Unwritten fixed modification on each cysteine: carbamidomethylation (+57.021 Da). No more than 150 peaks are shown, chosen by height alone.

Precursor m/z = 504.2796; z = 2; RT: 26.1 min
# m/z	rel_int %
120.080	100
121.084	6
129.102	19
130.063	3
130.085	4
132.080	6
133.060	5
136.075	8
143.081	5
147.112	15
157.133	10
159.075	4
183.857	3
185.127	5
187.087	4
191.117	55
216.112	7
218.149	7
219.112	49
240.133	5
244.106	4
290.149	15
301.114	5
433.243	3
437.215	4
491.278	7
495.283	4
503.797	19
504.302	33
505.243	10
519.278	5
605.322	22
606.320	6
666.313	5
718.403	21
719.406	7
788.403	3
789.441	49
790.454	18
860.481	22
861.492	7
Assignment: FAALNSSVAK
How sure: almost certain
Chemical formula: C45H74N12O14; Calculated mass: 1006.5447 Da; Mass error: -0.1 ppm; Bonds covered: 7 of 9; Order taken from the database: S6-V8
Identified fragments: immonium F = 120.080, immonium F+i = 121.084, y1-18 = 129.102, y1-17 = 130.085, internal AA = 143.081, y1 = 147.112, internal AL-28 = 157.133, internal AL = 185.127, a2 = 191.117, y2 = 218.149, b2 = 219.112, b3 = 290.149, y5 = 491.278, y6 = 605.322, y7 = 718.403, y7+i = 719.406, y8 = 789.441, y9 = 860.481, y9+i = 861.492

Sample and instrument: This one is from Caenorhabditis elegans. Conditions of this sample: material: embryos; treatment: heat stress (26 °C); extract: GFP-Trap immunoprecipitation. Protease: trypsin. Note that the data were acquired on Orbitrap Exploris 480 with HCD fragmentation.